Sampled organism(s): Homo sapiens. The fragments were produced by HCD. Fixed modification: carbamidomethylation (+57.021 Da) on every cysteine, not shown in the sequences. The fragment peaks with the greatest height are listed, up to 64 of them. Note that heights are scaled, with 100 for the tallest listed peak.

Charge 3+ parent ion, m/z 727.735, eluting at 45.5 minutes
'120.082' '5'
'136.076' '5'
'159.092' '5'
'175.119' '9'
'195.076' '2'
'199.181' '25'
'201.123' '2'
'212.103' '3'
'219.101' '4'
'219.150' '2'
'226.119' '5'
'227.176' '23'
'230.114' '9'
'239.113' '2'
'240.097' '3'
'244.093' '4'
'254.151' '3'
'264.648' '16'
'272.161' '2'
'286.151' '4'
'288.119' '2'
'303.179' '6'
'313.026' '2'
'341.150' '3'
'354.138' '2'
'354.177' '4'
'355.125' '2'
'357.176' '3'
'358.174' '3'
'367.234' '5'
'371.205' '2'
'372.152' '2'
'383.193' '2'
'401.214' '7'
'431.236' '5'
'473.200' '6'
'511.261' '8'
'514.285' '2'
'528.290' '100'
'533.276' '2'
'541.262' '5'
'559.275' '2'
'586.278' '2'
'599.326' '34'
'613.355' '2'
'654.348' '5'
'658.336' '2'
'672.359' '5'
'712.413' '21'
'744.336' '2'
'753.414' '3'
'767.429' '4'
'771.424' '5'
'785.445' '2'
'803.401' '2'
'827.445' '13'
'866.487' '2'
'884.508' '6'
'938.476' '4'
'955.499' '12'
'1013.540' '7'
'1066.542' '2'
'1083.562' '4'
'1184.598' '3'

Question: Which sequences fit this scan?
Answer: {"LLVSAESALITQQDLAPQQR": 0.99}

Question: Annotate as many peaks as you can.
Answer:
| m/z | ion |
|---|---|
| 175.119 | y1 |
| 199.181 | a2 |
| 212.103 | internal TQ-H2O |
| 226.119 | internal PQ |
| 227.176 | b2 |
| 230.114 | internal TQ |
| 244.093 | internal QD |
| 254.151 | internal SAL-H2O |
| 264.648 | y4^2 |
| 272.161 | internal SAL |
| 286.151 | y2-NH3 |
| 288.119 | internal SAE |
| 303.179 | y2 |
| 354.177 | internal PQQ |
| 357.176 | internal QDL |
| 358.174 | internal TQQ |
| 372.152 | internal QQD |
| 431.236 | y3 |
| 473.200 | internal TQQD |
| 511.261 | y4-NH3 |
| 528.290 | y4 |
| 533.276 | y9-H2O^2 |
| 599.326 | y5 |
| 613.355 | b6 |
| 712.413 | y6 |
| 753.414 | b8-H2O |
| 771.424 | b8 |
| 827.445 | y7 |
| 866.487 | b9-H2O |
| 884.508 | b9 |
| 938.476 | y8-NH3 |
| 955.499 | y8 |
| 1066.542 | y9-NH3 |
| 1083.562 | y9 |
| 1184.598 | y10 |

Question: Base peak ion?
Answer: The annotation at m/z 528.290 is y4, which stands for the last 4 residues (PQQR), charge 1+.

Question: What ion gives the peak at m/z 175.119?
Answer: The signal at m/z 175.119 is annotated y1: the last residue (R), charge 1+.

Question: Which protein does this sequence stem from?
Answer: Tumor necrosis factor receptor superfamily member 10B (TNFRSF10B, O14763), residues 47 to 66.